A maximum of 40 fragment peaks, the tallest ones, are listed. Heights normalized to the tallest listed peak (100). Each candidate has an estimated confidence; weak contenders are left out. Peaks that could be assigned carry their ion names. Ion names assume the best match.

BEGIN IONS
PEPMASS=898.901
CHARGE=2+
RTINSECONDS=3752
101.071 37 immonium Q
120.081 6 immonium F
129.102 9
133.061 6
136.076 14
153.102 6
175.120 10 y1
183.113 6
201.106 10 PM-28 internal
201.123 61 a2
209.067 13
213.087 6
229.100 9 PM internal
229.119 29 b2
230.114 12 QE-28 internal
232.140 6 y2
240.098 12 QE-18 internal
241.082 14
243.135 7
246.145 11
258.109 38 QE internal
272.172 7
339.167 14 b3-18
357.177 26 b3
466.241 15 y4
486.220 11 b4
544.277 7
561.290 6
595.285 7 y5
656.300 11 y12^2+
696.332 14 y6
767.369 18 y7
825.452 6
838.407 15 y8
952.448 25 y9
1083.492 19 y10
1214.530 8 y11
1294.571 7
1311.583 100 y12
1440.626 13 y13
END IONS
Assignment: DIQEPMMNAATESFGR (prob. 0.99)
PTMs: none | Molecular formula: C74H117N21O27S2 | Backbone bonds with an ion: 13 of 15 | Species: Drosophila melanogaster | Stretches of unproven order: D1-I2, S13-F14

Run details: organism=Drosophila melanogaster. The enzyme used for digestion was trypsin. Fragmentation by HCD; spectra measured on Q Exactive.